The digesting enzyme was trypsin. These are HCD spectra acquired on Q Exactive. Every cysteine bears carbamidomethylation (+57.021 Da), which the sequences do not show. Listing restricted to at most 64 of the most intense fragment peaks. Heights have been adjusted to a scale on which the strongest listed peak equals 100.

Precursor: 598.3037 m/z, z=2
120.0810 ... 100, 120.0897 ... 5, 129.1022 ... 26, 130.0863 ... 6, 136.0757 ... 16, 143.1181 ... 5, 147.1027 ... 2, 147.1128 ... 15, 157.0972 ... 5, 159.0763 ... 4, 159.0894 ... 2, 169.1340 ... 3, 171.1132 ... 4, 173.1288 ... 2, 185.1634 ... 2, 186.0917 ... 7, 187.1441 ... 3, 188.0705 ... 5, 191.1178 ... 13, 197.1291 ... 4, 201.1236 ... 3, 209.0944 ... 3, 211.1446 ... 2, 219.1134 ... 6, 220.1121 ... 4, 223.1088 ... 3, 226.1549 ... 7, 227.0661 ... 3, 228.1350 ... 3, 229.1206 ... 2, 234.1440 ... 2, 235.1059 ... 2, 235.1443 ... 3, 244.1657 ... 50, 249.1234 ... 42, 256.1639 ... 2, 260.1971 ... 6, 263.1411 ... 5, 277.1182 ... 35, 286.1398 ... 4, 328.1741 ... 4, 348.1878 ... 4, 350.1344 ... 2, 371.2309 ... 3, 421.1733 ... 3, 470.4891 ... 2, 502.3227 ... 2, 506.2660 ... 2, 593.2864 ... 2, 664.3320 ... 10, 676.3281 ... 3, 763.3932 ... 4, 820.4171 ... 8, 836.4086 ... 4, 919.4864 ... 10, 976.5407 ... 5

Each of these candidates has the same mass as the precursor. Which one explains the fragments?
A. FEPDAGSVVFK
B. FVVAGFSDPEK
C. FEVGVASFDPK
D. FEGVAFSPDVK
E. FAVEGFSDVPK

Pick C, FEVGVASFDPK. Counting the matched b and y ions gives 3 for A, 1 for B, 9 for C, 4 for D and 3 for E.

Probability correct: 99%
What each peak is: 120.0810 is F immonium, 244.1657 is y2, 249.1234 is a2, 277.1182 is b2, 129.1022 is y1-H2O, 147.1128 is y1, 919.4864 is y9, 664.3320 is y6, 820.4171 is y8, 226.1549 is y2-H2O, 130.0863 is y1-NH3, 157.0972 is int(VG), 143.1181 is int(VA-CO), 159.0763 is int(AS), 286.1398 is int(EVG), 763.3932 is y7, 171.1132 is int(VA), 348.1878 is a3, 421.1733 is int(ASFD), 228.1350 is int(GVA), 256.1639 is int(VGV), 506.2660 is y4, 593.2864 is y5, 350.1344 is int(SFD), 235.1059 is int(SF)